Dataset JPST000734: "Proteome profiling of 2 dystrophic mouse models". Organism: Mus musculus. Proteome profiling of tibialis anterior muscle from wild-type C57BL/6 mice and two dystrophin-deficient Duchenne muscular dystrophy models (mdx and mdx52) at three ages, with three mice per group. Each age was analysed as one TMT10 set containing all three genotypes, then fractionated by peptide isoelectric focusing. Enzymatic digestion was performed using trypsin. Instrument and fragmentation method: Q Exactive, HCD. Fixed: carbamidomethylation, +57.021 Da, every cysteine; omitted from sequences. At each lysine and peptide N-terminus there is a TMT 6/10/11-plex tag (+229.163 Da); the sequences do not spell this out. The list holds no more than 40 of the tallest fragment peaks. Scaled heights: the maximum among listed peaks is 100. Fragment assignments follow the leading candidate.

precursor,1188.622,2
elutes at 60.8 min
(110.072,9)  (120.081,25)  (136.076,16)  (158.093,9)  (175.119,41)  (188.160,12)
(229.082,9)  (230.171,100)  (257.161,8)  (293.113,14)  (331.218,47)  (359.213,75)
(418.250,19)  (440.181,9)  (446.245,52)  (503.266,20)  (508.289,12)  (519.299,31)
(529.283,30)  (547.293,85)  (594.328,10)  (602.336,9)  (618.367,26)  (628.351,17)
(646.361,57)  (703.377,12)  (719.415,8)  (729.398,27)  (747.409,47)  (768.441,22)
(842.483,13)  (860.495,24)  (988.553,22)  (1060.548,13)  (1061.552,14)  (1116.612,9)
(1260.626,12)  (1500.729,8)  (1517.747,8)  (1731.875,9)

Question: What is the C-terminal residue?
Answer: Arginine, symbol R.

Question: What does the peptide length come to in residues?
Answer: A total of 18 residues.

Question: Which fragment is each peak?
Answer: 175.119 y1+ +R, 508.289 y4+ +SFV, 768.441 y6+ +FL, 1060.548 y8+ +YE, 1260.626 y10+ +AE, 359.213 b1+ +E, 446.245 b2+ +S, 547.293 b3+ +T, 646.361 b4+ +V, 747.409 b5+ +T, 860.495 b6+ +L, 988.553 b7+ +Q, 1116.612 b8+ +Q, 158.093 y1-NH3+, 257.161 y2-NH3+, 529.283 b3-H2O+, 628.351 b4-H2O+, 729.398 b5-H2O+, 842.483 b6-H2O+, 331.218 a1+, 418.250 a2+, 519.299 a3+, 618.367 a4+, 719.415 a5+, 293.113 int. EY, 440.181 int. YEF, 120.081 imm F, 136.076 imm Y, 230.171 whole tag, 1061.552 y8+ 13C

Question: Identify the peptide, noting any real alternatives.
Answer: ESTVTLQQAEYEFLSFVR (confidence 99%)

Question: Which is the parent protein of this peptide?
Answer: Oligoribonuclease, mitochondrial (Rexo2, Q9D8S4), residues 112 to 129.

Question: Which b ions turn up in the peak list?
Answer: b1, b2, b3, b4, b5, b6, b7 and b8.

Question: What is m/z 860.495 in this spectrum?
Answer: The ion at m/z 860.495 is b6+, corresponding to the first 6 residues (ESTVTL), charge 1+.